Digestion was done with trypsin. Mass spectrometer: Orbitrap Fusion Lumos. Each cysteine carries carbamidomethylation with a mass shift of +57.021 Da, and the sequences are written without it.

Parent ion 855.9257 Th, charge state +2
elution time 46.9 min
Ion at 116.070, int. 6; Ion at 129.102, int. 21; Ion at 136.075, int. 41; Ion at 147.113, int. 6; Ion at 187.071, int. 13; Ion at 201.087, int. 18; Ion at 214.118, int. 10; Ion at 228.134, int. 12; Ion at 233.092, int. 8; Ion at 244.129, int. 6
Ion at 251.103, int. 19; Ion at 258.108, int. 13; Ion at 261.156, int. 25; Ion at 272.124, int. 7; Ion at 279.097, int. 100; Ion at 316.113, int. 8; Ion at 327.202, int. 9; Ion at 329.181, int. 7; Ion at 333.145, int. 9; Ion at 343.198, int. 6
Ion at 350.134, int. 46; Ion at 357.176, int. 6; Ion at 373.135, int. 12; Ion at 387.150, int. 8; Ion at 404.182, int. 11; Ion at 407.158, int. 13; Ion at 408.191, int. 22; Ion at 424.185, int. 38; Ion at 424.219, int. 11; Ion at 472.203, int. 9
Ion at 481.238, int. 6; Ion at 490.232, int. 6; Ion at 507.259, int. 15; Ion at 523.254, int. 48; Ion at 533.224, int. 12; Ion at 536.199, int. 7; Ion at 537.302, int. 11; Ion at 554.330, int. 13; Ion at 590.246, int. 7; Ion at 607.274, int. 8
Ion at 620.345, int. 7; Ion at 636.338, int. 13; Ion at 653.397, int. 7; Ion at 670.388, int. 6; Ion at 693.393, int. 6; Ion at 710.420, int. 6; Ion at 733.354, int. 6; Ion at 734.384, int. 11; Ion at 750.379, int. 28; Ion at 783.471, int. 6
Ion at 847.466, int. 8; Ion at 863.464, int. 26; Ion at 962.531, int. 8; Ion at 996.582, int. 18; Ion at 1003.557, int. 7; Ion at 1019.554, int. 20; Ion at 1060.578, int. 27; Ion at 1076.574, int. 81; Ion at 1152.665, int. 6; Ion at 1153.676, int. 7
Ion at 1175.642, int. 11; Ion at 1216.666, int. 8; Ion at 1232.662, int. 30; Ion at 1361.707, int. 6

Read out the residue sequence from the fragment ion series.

The neutral mass of the precursor (m/z 855.9257, 2+) is 1709.837 Da.

Reading from the C-terminal end, the y series starts at water plus a proton (19.018):
y1 147.113: +128.095 = K
y2 261.156: +114.043 = N
y3 424.185: +163.029 = M(+31.99)
y4 523.254: +99.069 = V
y5 636.338: +113.084 = L/I
y6 750.379: +114.041 = N
y7 863.464: +113.085 = L/I
y8 962.531: +99.067 = V
y9 1019.554: +57.023 = G
y10 1076.574: +57.020 = G
y11 1175.642: +99.068 = V
y12 1232.662: +57.020 = G
y13 1361.707: +129.045 = E
Subtract the last y ion from the whole peptide (MH+): 349.14 = a mass that would fit W + Y

The b ions, taken from the N-terminus, build up from a proton (1.007):
b2 279.097: +278.090 = a mass that would fit D + Y, or F + M, or M + M(+15.99)
b3 350.134: +71.037 = A
b? 536.199: +186.065 = a mass that would fit W, or A + D, or E + G

That gives (278.090 Da)AEGVGGVLNLVM(diox)NK; these steps do not settle the rest. Read L as L or I.

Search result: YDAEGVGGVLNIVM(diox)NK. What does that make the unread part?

Gap 278.090 -> YD (278.090)
Peptide mass: 1709.829 Da (calculated).

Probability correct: 0.90
Marked peaks: y1-H2O at 129.102, immonium Y at 136.075, y1 at 147.113, DA internal at 187.071, AE internal at 201.087, GVG internal at 214.118, LN internal at 228.134, y2-NH3 at 244.129, a2 at 251.103, AEG internal at 258.108, y2 at 261.156, b2 at 279.097, DAE internal at 316.113, VLN internal at 327.202, b3 at 350.134, AEGV internal at 357.176, DAEG internal at 373.135, y3-NH3 at 407.158, y3 at 424.185, NIVM(diox) internal at 490.232, y4 at 523.254, b5 at 536.199, y5 at 636.338, y6-NH3 at 733.354, y6 at 750.379, y7 at 863.464, y8 at 962.531, y9 at 1019.554, y10 at 1076.574, y11 at 1175.642, y12 at 1232.662, y13 at 1361.707